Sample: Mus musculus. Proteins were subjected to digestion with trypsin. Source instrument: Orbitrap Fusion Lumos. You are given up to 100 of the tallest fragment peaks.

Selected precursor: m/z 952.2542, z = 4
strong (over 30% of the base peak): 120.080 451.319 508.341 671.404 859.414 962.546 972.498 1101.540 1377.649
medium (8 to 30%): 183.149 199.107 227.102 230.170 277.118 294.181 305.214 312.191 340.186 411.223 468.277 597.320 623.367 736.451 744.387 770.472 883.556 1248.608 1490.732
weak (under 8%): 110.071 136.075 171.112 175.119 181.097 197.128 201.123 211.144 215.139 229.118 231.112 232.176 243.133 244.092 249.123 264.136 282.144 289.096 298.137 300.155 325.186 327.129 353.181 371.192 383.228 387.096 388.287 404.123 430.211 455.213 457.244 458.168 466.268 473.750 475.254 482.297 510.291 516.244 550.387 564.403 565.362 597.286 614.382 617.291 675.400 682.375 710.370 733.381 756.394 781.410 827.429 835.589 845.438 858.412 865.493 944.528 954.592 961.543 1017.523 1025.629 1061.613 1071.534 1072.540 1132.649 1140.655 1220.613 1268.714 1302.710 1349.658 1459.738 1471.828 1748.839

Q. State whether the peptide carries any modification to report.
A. Yes, the peptide has a TMTpro tag on the N-terminus and a TMTpro tag on K28.

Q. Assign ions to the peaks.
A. 451.319 = y1+; 508.341 = y2+; 623.367 = y3+; 312.191 = y3++; 736.451 = y4+; 865.493 = y5+; 962.546 = y6+; 1061.613 = y7+; 1132.649 = y8+; 1471.828 = y11+; 468.277 = b1+; 597.320 = b2+; 744.387 = b3+; 859.414 = b4+; 972.498 = b5+; 1101.540 = b6+; 1248.608 = b7+; 1377.649 = b8+; 1490.732 = b9+; 944.528 = y6-H2O+; 1220.613 = a7+; 1349.658 = a8+; 171.112 = int(AV); 181.097 = int(PT-H2O); 183.149 = int(IP-CO); 197.128 = int(VP); 199.107 = int(PT); 201.123 = int(DI-CO); 211.144 = int(IP); 215.139 = int(IT); 227.102 = int(PE); 229.118 = int(DI); 243.133 = int(IE); 249.123 = int(EF-CO); 277.118 = int(EF); 282.144 = int(PTT-H2O); 298.137 = int(APE); 300.155 = int(PTT); 340.186 = int(EIP); 371.192 = int(PTTA); 411.223 = int(APEI); 455.213 = int(PELD); 475.254 = int(PITY); 510.291 = int(PEIAV); 597.286 = int(PTTAPE); 120.080 = immonium F; 136.075 = immonium Y; 305.214 = intact tag

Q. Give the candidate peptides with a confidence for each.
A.
1) (+304.21)-YEFDIEFEIPITYPTTAPEIAVPELDGK(+304.21) (0.99)

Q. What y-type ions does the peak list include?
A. y1, y2, y3, y4, y5, y6, y7, y8 and y11.